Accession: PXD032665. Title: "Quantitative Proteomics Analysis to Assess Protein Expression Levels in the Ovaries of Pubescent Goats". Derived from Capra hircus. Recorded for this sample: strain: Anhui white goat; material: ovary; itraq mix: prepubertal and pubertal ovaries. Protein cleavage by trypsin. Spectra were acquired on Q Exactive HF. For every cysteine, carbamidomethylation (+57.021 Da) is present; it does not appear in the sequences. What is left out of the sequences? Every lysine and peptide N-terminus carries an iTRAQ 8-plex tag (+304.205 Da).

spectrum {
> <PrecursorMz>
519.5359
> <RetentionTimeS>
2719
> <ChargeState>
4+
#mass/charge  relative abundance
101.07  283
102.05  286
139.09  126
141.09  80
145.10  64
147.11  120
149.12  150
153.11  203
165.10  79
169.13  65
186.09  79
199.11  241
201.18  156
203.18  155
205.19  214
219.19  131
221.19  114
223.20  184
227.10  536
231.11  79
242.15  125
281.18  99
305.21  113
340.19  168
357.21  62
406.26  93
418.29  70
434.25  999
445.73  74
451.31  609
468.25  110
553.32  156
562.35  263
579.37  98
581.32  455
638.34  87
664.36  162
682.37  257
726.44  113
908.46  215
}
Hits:
#1 EFTPELQAEFQK, 99%
Mods: only the fixed ones
Precursor mass error: -2.5 ppm
Matched intensity: 65%
Cleavages seen: 7 of 11
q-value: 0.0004
Measured neutral mass: 2074.114 Da
Matched peaks: 101.07 -> Imm-Q | 102.05 -> Imm-E | 199.11 -> TP internal | 227.10 -> PE internal | 242.15 -> LQ internal | 406.26 -> a1 | 434.25 -> b1 | 451.31 -> y1 | 468.25 -> PELQ internal | 553.32 -> a2 | 562.35 -> y2-NH3 | 579.37 -> y2 | 581.32 -> b2 | 664.36 -> b3-H2O | 682.37 -> b3 | 726.44 -> y3 | 908.46 -> b5